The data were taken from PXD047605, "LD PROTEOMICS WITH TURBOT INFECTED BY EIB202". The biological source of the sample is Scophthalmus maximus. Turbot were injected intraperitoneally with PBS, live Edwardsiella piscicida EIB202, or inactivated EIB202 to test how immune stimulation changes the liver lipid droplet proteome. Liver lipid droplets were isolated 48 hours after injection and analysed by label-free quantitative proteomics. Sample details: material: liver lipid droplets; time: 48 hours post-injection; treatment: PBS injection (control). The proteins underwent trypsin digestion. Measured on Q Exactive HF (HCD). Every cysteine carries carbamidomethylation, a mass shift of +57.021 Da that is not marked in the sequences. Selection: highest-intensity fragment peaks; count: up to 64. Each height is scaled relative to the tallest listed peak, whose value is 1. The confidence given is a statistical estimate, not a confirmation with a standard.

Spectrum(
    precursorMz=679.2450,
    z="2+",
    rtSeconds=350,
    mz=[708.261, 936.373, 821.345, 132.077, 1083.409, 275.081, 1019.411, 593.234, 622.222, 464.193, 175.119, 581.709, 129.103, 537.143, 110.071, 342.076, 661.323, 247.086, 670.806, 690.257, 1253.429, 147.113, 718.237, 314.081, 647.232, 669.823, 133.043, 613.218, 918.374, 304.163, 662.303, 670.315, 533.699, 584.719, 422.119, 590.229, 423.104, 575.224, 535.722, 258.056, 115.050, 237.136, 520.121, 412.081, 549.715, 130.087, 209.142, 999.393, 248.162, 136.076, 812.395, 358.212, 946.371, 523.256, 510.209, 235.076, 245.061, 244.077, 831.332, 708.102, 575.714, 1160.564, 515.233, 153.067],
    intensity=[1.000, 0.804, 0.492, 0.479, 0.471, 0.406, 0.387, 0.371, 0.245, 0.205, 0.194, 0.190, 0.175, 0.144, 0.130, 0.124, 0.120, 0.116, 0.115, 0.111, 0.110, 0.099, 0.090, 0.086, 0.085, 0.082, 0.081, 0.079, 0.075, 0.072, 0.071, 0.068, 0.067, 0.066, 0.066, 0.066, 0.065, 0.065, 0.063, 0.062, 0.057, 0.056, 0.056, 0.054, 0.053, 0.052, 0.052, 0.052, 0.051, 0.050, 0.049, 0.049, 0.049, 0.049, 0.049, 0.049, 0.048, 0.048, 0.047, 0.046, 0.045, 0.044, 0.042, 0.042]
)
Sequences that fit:
1. NCM(+15.99)DIDECER 0.99
Mods: oxidation on M3
Monoisotopic mass: 1356.4744 Da
Precursor error: +0.7 ppm
Bonds covered: 9 of 9
Precursor neutral mass: 1356.475 Da
Order taken from the database: none
Assignments: {"708.26": "y5", "936.37": "y7", "821.35": "y6", "1083.41": "y8", "275.08": "b2", "1019.41": "y8-CH4SO", "593.23": "y4", "622.22": "y9++", "464.19": "y3", "175.12": "y1", "537.14": "b4", "247.09": "a2", "690.26": "y5-H2O", "133.04": "imm. C(cam)", "613.22": "y9-H2O++", "304.16": "y2", "533.70": "y8-NH3++", "422.12": "b3", "423.10": "int CM(+15.99)D", "575.22": "y4-H2O", "258.06": "b2-NH3", "520.12": "b4-NH3"}